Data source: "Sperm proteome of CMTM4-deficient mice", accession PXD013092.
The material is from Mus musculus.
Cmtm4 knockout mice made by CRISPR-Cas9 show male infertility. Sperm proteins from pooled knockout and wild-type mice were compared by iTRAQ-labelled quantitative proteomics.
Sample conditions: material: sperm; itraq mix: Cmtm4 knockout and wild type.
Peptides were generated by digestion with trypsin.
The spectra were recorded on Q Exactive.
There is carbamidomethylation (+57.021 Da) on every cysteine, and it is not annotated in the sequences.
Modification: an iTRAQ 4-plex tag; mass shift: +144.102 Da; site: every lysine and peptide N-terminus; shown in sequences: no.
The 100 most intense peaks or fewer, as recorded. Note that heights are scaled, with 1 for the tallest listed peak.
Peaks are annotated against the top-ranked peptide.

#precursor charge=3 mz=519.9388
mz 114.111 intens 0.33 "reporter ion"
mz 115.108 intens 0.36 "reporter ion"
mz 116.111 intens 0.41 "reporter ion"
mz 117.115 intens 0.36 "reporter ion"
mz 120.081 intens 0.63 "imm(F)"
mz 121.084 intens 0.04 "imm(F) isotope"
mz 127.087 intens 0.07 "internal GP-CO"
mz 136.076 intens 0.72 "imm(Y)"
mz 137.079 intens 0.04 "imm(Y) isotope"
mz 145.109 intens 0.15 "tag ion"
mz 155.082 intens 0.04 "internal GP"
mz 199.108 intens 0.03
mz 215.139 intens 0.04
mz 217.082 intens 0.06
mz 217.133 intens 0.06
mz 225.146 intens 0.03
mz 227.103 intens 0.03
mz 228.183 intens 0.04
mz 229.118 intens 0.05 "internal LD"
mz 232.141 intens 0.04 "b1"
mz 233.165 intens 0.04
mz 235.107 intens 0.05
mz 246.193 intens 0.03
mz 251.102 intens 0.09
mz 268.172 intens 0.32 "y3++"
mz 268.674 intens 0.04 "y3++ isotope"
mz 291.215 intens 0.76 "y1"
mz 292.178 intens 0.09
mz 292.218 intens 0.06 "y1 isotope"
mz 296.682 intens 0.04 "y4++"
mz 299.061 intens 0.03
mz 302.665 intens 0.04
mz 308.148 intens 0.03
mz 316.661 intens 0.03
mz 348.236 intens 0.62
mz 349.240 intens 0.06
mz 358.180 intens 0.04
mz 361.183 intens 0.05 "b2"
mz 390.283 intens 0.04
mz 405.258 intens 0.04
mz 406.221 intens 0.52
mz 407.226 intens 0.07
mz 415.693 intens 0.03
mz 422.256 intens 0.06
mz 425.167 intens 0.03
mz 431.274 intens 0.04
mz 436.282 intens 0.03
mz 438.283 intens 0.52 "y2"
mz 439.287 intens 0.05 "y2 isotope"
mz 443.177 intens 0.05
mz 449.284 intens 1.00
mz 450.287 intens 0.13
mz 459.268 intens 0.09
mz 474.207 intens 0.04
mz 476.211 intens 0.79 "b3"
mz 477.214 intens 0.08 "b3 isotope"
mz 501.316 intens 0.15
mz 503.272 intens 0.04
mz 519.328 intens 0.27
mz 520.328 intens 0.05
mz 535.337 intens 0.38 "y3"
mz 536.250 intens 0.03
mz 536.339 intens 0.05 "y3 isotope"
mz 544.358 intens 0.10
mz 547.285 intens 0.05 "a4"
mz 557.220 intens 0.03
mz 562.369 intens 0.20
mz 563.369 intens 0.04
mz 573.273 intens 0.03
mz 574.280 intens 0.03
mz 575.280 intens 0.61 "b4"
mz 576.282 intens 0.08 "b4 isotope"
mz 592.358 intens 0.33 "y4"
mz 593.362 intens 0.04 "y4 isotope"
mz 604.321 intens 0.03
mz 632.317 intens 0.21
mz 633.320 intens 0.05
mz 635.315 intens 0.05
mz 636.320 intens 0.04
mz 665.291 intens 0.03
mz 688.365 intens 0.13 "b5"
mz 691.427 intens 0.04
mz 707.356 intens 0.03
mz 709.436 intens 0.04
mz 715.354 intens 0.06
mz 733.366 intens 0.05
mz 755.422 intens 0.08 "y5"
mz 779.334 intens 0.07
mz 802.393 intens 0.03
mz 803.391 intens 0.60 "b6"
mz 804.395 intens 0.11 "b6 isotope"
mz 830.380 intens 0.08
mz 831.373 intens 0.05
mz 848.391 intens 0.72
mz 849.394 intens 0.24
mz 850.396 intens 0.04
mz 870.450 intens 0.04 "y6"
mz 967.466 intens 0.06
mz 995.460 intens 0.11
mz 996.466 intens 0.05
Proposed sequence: SEDVLDYGPFK, probability 99%
PTMs: only the fixed ones | Formula: C66[13C]6H108N14[15N]2O22 | Mass error: -1.3 ppm | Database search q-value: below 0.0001 | Measured neutral mass: 1556.795 Da | Order not fixed by the main ion series: none